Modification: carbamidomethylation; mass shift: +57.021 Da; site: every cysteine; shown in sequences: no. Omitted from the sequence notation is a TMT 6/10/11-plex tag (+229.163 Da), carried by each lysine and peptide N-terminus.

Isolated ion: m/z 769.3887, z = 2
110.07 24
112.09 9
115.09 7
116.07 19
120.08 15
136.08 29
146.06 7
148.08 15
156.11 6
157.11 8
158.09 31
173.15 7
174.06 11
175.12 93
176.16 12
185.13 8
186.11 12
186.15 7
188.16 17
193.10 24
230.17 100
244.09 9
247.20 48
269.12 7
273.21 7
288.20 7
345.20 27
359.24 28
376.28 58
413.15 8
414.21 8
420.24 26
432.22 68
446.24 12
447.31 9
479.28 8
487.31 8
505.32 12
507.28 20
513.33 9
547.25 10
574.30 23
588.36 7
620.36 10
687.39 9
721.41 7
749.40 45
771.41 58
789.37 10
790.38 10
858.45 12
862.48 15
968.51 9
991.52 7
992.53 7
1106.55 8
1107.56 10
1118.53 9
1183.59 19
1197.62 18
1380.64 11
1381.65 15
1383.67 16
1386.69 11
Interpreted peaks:
| m/z | ion |
|---|---|
| 175.12 | y1 +R |
| 432.22 | y3 +QE |
| 547.25 | y4 +D |
| 789.37 | y6 +LE |
| 1118.53 | y9 +SLE |
| 420.24 | b1 +W(+3.99) |
| 507.28 | b2 +S |
| 620.36 | b3 +L |
| 749.40 | b4 +E |
| 862.48 | b5 +L |
| 991.52 | b6 +E |
| 1106.55 | b7 +D |
| 157.11 | y1-H2O |
| 158.09 | y1-NH3 |
| 414.21 | y3-H2O |
| 479.28 | a2 |
| 721.41 | a4 |
| 112.09 | imm R-NH3 |
| 230.17 | cleaved tag |
| 790.38 | y6 isotope |
| 992.53 | b6 isotope |
| 1107.56 | b7 isotope |
Proposed peptides:
  W(+3.99)SLELEDQER (probable, 90%)
PTMs: oxidation to kynurenine on W1; Chemical formula: C63[13C]4H105N16[15N]O24; Monoisotopic mass: 1536.7623 Da; Share of listed intensity explained: 43%; Backbone bonds with an ion: 8 of 9; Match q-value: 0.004; Protein: Nuclear pore glycoprotein p62 (Nup62, Q63850); Position in protein: 344-353; Observed mass: 1536.763 Da; Residues whose order the peaks leave open: Q8-E9

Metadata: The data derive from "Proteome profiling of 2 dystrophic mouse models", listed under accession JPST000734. Organism(s): Mus musculus. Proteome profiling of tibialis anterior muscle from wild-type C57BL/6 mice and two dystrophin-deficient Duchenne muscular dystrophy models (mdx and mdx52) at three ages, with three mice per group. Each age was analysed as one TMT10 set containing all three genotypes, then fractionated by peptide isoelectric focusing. Experimental condition: strain: C57BL/6 background; material: tibialis anterior muscle; health: mixed: healthy and Duchenne muscular dystrophy models; time: 80 weeks of age; multiplexed genotypes: wild type, mdx, mdx52 (3 mice each); fraction: IEF fraction 19. Digestion was done with trypsin. Fragmentation: HCD; instrument: Q Exactive.